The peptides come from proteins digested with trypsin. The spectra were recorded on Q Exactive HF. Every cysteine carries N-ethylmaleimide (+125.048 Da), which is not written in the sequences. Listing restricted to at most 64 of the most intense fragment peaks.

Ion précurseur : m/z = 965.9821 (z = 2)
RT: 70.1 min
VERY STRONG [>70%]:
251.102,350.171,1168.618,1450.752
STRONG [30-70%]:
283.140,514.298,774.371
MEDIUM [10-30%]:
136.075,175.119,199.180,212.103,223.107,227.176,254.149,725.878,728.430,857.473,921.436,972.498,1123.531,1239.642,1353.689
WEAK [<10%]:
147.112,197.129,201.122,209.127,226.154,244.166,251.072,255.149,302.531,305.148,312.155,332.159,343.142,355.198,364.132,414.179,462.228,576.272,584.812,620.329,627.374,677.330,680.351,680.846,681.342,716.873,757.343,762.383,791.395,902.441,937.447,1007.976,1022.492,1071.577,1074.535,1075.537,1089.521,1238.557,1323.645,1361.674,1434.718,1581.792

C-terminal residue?
Arginine, R.

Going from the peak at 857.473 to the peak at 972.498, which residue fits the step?
The step is 115.025; aspartate (D) has residue mass 115.027 and matches it.

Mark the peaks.
136.075: imm Y
175.119: y1
197.129: internal-PV
212.103: internal-PN
223.107: a2
251.102: b2
283.140: internal-PNA
312.155: internal-PVD
332.159: b3-H2O
343.142: internal-MPN
350.171: b3
414.179: internal-MPNA
514.298: y4
584.812: y10++
620.329: y11++
627.374: y5
716.873: y13-H2O++
725.878: y13++
728.430: y6
791.395: y14++
857.473: y7
972.498: y8
1071.577: y9
1168.618: y10
1239.642: y11
1353.689: y12
1450.752: y13
1581.792: y14

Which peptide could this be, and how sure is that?
- SYVMPNAPVDETLPLER (99%)

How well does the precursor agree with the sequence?
The calculated m/z equals 965.9826; accordingly, the error equals -0.5 ppm.

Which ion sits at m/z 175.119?
What appears at m/z 175.119 is y1, namely the last residue (R), charge 1+.